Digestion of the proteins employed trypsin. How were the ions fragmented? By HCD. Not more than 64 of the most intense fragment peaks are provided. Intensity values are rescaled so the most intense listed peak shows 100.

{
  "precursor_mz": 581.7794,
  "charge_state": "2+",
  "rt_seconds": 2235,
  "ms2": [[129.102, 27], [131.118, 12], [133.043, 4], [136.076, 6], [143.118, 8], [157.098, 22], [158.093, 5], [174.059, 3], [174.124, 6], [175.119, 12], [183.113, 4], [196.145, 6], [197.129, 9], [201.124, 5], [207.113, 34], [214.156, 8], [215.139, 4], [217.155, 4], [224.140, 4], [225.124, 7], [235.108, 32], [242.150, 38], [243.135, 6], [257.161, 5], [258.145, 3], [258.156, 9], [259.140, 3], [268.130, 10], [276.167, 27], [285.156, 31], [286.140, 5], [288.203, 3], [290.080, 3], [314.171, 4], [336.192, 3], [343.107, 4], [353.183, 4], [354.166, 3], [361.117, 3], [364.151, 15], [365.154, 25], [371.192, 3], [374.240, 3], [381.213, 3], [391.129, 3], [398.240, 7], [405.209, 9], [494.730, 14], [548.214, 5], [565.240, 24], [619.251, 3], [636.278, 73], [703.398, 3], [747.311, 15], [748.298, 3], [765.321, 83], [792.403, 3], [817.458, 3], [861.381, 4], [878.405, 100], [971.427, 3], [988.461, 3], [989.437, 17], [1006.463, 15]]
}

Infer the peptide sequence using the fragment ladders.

The neutral mass of the precursor (m/z 581.7794, 2+) is 1161.544 Da.

y ladder from the C-terminus, baseline water + proton = 19.018:
y1 175.119: +156.101 = R
y2 276.167: +101.048 = T
y3 405.209: +129.042 = E
y4 565.240: +160.031 = C(+57.02)
y5 636.278: +71.038 = A
y6 765.321: +129.043 = E
y7 878.405: +113.084 = L/I
y8 1006.463: +128.058 = Q
Subtract the last y ion from the whole peptide (MH+): 156.09 = perhaps R, or G + V (order unknown)

b series, N-terminal residue first, counted from a proton (1.007):
b(n) 157.098: +156.091 = perhaps R, or G + V (order unknown)
b(n) 285.156: +128.058 = Q
b(n) 398.240: +113.084 = L/I

Combined: <gap 156.091>QLEAC(cam)ETR. These steps give only the mass of each gap. Each L may be isoleucine.

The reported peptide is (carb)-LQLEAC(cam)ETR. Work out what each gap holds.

(carb)-L weighs 156.090, for the gap of 156.091.
Its calculated mass is 1161.545 Da, and the precursor gives 1161.544.

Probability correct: 0.99
Fragment matches: 175.119 is y(1) +R, 276.167 is y(2) +T, 405.209 is y(3) +E, 565.240 is y(4) +C(cam), 636.278 is y(5) +A, 765.321 is y(6) +E, 878.405 is y(7) +L, 1006.463 is y(8) +Q, 157.098 is b(1) +(carb)-L, 285.156 is b(2) +Q, 398.240 is b(3) +L, 158.093 is y(1)-NH3, 258.156 is y(2)-H2O, 259.140 is y(2)-NH3, 548.214 is y(4)-NH3, 619.251 is y(5)-NH3, 747.311 is y(6)-H2O, 748.298 is y(6)-NH3, 861.381 is y(7)-NH3, 988.461 is y(8)-H2O, 989.437 is y(8)-NH3, 494.730 is y(8)-H2O^2, 268.130 is b(2)-NH3, 381.213 is b(3)-NH3, 129.102 is a(1), 257.161 is a(2), 214.156 is QL-CO internal, 215.139 is LE-CO internal, 225.124 is LE-H2O internal, 242.150 is QL internal, 243.135 is LE internal, 290.080 is C(cam)E internal, 314.171 is LEA internal, 343.107 is EAC(cam)-H2O internal, 353.183 is QLE-H2O internal, 361.117 is EAC(cam) internal, 371.192 is QLE internal, 391.129 is C(cam)ET internal, 133.043 is immonium C(cam)